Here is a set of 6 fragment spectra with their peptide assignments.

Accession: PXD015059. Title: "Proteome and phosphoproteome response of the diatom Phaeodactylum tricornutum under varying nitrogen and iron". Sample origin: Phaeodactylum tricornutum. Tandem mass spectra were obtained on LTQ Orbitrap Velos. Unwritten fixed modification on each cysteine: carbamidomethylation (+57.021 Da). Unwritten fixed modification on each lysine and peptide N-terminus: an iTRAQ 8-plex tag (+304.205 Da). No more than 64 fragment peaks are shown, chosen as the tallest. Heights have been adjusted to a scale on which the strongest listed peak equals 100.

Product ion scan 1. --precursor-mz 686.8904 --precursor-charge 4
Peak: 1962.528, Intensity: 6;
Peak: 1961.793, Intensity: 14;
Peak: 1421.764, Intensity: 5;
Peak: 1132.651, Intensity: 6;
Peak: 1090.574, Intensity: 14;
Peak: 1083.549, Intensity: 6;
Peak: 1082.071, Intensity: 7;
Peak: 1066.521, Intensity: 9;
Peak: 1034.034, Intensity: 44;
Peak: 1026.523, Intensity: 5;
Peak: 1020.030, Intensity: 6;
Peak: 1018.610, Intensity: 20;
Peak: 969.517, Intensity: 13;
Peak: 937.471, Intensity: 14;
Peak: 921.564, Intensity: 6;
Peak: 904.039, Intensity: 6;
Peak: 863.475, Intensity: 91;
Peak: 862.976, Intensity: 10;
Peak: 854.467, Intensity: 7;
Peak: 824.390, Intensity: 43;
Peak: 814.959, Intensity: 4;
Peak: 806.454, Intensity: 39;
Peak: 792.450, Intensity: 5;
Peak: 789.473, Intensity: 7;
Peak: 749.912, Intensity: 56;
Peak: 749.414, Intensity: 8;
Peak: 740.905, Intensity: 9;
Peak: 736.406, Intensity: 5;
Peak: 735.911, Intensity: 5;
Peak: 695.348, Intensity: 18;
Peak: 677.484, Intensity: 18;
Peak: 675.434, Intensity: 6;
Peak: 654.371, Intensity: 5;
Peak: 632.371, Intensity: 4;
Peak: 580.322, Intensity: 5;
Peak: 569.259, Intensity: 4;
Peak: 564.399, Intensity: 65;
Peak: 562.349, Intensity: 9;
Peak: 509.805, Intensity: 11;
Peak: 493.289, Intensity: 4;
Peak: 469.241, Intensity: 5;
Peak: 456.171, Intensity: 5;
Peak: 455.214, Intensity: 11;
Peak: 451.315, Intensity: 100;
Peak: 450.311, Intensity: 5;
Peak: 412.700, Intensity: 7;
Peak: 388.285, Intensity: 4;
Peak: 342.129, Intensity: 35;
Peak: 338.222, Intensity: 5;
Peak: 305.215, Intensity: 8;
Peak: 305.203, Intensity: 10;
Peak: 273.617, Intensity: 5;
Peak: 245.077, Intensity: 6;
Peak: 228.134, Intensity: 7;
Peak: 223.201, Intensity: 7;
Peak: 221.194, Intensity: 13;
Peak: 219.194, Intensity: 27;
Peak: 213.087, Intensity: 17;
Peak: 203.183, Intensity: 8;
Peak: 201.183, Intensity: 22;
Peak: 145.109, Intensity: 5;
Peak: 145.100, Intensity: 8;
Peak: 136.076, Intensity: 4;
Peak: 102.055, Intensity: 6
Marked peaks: y1 451.315; y2 564.399; y3 677.484; y6 1018.610; y6²⁺ 509.805; y7 1132.651; y10²⁺ 904.039; b2 493.289; b3 580.322; b4 695.348; b5 824.390; b6 937.471; b7 1066.521; b8²⁺ 749.912; b9²⁺ 806.454; b10²⁺ 863.475; b12²⁺ 969.517; b13²⁺ 1034.034; b14²⁺ 1090.574; b8-H2O²⁺ 740.905; b10-H2O²⁺ 854.467; b14-NH3²⁺ 1082.071; internal-PD 213.087; internal-LN 228.134; internal-DE 245.077; internal-PDE 342.129; internal-PDEL 455.214; internal-NPDE 456.171; internal-EK 562.349; internal-LEK 675.434; internal-EKLN 789.473; immonium E 102.055; intact tag 305.215
Best match: STSDELEKLNPDELIK as its M+1 isotope - almost certain, 99%

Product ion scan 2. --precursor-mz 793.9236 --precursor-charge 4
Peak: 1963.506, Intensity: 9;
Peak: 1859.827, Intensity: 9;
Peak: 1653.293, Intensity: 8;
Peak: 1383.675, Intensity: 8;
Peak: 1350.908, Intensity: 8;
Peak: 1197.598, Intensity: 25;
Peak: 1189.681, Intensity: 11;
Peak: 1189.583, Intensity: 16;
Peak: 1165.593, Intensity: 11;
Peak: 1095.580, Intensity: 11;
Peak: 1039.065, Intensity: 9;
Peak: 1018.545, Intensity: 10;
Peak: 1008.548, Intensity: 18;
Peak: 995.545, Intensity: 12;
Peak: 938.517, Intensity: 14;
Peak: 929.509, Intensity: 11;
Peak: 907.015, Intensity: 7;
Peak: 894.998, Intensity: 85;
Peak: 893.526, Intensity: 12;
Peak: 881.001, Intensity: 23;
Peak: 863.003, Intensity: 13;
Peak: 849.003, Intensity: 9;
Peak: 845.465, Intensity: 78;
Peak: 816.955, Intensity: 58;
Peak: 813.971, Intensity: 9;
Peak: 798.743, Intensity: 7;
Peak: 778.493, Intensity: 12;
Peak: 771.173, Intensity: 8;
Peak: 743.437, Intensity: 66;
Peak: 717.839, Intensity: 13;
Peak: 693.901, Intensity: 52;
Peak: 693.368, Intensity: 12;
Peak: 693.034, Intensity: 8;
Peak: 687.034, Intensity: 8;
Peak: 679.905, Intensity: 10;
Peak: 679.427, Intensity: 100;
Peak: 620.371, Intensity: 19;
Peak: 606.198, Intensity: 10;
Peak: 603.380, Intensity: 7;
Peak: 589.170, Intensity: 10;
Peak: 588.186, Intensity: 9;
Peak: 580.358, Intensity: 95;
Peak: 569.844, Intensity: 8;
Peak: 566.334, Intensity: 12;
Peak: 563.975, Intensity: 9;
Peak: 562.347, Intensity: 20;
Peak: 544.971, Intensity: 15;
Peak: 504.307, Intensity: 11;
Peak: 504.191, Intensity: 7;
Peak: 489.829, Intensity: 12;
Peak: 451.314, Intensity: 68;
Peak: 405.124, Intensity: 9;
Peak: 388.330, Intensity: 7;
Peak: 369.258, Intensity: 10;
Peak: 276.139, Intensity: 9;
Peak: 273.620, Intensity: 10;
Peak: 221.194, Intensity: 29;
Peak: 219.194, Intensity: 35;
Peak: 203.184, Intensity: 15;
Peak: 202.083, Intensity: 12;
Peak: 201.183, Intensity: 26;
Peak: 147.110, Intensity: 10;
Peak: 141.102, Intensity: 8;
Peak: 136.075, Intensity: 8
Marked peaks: y1 451.314; y2 580.358; y3 679.427; y4 778.493; y5 893.526; y6 1008.548; y7 1095.580; y10 1383.675; b1²⁺ 369.258; b3²⁺ 489.829; b4²⁺ 569.844; b5²⁺ 620.371; b6²⁺ 693.901; b7²⁺ 743.437; b8²⁺ 816.955; b9²⁺ 845.465; b10²⁺ 894.998; b11²⁺ 938.517; b16²⁺ 1197.598; y2-H2O 562.347; y8-NH3 1165.593; b11-H2O²⁺ 929.509; internal-SN 202.083; internal-SSDD 405.124
Best match: KIQCTFVM(+15.99)GVSNSSDDVVEK as its M+1 isotope - almost certain, 99%

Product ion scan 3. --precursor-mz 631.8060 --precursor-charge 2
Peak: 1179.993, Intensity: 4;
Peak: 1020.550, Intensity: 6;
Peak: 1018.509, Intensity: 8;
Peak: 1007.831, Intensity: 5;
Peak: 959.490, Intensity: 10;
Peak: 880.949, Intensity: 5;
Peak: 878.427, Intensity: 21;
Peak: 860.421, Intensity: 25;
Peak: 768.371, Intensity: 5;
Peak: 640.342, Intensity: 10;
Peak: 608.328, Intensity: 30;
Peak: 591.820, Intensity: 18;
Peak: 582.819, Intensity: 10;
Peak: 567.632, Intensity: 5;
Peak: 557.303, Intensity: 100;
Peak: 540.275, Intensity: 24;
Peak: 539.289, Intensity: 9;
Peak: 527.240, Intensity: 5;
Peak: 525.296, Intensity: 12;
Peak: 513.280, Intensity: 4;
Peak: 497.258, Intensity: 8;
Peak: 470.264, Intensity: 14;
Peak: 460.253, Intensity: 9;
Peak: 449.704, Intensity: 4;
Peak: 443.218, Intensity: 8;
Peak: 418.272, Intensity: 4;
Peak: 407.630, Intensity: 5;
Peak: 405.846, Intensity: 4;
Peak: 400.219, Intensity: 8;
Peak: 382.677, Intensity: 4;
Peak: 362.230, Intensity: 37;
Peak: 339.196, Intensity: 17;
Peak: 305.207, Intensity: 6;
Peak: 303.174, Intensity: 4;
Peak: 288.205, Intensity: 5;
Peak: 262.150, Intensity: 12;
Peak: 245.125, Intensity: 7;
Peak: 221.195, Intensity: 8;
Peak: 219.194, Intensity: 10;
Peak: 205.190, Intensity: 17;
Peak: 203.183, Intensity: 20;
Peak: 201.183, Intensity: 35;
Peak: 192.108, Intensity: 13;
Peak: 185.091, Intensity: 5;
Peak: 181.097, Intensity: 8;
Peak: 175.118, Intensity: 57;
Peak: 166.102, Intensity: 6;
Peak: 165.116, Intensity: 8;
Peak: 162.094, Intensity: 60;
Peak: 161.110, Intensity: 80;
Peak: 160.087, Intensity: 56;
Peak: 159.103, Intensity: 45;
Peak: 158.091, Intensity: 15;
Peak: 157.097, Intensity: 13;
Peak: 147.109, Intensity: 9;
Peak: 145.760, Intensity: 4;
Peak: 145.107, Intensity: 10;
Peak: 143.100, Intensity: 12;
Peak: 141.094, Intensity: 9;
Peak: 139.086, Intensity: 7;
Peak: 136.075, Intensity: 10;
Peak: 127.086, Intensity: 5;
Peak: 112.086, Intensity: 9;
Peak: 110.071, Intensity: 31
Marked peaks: y1 175.118; y2 262.150; y4 460.253; y5 557.303; b1 362.230; b2 525.296; y1-NH3 158.091; y2-NH3 245.125; y5-H2O 539.289; y5-NH3 540.275; y6-H3PO4 640.342; b3-H3PO4 608.328; prec-H3PO4²⁺ 582.819; immonium R-NH3 112.086; immonium Y 136.075; intact tag 305.207
Best match: GYT(+79.97)PPTSR - almost certain, 99%

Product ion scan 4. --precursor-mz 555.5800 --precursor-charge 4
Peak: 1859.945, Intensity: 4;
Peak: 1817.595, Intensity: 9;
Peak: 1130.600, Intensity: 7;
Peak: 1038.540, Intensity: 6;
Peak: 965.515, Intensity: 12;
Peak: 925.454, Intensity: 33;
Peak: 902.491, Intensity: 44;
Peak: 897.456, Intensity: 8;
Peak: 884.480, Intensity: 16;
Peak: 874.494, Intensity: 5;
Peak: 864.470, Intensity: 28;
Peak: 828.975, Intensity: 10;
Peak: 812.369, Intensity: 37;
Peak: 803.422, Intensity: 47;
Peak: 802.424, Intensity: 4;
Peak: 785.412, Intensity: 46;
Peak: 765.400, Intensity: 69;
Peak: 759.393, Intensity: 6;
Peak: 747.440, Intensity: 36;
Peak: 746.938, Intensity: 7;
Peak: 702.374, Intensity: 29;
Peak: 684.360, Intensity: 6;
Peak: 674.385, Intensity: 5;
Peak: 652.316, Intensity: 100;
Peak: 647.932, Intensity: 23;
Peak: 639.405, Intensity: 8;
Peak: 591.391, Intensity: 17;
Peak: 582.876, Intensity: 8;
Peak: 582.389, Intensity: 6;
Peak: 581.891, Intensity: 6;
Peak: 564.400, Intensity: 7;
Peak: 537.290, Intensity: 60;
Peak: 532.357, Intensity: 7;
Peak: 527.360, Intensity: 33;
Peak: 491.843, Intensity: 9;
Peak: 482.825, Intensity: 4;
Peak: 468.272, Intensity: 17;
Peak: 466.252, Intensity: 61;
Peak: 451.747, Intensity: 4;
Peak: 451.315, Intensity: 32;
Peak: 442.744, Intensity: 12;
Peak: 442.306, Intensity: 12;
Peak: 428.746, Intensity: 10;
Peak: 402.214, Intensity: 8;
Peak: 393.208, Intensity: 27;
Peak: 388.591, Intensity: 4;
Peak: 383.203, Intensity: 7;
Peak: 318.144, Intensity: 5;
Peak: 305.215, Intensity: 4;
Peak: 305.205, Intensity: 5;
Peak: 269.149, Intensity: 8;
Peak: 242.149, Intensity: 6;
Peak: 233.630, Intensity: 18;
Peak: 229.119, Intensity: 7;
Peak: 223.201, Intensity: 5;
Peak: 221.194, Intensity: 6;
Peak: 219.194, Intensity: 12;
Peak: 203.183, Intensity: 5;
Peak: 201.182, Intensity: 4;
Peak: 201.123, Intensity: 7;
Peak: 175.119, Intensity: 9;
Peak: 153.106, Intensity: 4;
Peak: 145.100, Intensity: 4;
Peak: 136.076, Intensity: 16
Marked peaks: y1 451.315; y2²⁺ 442.306; y3²⁺ 491.843; y4²⁺ 527.360; y5²⁺ 591.391; y6²⁺ 647.932; b1 468.272; b5 812.369; b6 925.454; b7 1038.540; y5-NH3²⁺ 582.876; a6 897.456; immonium Y 136.076; intact tag 305.215
Best match: YGDDGILQAVKK - almost certain, 99%

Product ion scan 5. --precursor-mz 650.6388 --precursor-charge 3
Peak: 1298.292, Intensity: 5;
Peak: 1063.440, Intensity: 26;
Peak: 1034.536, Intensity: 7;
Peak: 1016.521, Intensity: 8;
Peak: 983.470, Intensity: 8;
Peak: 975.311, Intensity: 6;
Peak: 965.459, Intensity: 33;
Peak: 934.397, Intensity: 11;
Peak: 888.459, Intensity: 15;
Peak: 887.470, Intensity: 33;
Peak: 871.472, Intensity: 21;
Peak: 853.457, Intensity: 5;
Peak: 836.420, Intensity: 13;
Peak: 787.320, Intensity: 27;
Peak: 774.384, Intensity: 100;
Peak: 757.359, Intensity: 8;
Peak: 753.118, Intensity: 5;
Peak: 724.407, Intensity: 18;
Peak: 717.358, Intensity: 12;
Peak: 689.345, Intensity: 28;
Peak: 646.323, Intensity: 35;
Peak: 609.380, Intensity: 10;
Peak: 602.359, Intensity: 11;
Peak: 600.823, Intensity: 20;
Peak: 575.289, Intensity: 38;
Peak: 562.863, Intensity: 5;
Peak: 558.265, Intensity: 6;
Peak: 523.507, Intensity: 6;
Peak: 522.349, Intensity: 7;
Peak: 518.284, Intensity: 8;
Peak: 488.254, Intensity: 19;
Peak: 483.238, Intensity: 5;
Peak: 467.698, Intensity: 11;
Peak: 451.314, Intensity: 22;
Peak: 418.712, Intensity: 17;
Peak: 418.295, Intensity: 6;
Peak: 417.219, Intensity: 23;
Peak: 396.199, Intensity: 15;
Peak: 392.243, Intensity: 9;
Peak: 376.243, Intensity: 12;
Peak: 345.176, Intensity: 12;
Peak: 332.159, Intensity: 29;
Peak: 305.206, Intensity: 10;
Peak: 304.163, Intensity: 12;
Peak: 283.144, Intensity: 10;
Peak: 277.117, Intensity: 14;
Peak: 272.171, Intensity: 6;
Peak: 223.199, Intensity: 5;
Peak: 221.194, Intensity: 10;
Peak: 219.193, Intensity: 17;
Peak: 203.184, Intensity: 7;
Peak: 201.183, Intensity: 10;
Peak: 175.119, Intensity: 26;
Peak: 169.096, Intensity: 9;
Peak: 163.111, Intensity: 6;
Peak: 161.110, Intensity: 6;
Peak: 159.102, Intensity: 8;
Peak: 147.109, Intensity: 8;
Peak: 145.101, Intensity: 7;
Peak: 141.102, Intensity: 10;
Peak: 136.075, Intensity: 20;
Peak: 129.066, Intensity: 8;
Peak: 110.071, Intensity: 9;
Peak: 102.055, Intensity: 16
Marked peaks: y1 175.119; y4 417.219; y5 488.254; y6 575.289; y7 646.323; y8 717.358; y9 774.384; y10 887.470; y11 1016.521; b1 392.243; b5 787.320; b6 934.397; b7 1063.440; y6-NH3 558.265; y9-NH3 757.359; b3-H3PO4 518.284; b5-H3PO4 689.345; b6-H3PO4 836.420; b7-H3PO4 965.459; internal-GA 129.066; internal-FQ(+0.98) 277.117; intact tag 305.206; y10 M+1 888.459
Best match: SGS(+79.97)GNFQ(+0.98)IGAASAGGQR - highly likely, 90%

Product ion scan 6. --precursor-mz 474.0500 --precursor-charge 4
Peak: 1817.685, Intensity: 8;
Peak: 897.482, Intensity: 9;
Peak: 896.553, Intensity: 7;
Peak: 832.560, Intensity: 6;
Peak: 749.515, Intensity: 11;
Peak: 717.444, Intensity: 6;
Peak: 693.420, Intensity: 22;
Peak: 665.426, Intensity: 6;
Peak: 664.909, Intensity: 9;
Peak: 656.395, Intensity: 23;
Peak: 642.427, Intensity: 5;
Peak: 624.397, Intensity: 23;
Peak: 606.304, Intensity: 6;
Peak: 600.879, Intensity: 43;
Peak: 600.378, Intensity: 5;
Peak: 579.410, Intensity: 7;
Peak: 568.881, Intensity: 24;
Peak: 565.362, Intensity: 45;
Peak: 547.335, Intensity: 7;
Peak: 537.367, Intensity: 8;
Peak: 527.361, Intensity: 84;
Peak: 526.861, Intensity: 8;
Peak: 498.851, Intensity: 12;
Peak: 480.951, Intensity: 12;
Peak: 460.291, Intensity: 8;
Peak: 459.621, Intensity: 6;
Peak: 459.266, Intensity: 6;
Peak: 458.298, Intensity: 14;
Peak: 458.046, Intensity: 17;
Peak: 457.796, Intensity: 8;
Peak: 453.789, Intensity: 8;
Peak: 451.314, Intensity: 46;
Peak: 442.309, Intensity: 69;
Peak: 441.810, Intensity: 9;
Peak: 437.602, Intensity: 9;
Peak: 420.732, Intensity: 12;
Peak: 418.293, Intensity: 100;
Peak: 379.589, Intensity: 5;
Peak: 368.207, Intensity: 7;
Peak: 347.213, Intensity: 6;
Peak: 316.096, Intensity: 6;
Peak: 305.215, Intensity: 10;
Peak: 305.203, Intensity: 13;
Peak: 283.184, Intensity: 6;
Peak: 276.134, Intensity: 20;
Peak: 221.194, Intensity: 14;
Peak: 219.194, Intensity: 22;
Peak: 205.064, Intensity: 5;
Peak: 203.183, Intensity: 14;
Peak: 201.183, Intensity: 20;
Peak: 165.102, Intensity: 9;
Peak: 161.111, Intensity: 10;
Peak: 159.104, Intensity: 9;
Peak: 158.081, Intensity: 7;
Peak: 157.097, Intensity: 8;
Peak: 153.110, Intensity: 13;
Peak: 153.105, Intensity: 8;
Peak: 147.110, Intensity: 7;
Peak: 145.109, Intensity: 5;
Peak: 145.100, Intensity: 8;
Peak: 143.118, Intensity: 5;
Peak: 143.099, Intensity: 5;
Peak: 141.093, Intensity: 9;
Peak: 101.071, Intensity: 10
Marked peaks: y1 451.314; y2²⁺ 442.309; y3²⁺ 498.851; y4²⁺ 527.361; y5²⁺ 600.879; y6²⁺ 664.909; b1 418.293; b2 565.362; b3 693.420; b5 897.482; y5-CH4SO²⁺ 568.881; y6-NH3²⁺ 656.395; a2 537.367; a3 665.426; prec-CH4SO⁴⁺ 458.046; internal-M(+15.99)G 205.064; internal-FQ 276.134; immonium Q 101.071; intact tag 305.215; prec-CH4SO⁴⁺ M+1 458.298
Best match: IFQM(+15.99)GLKK - almost certain, 99%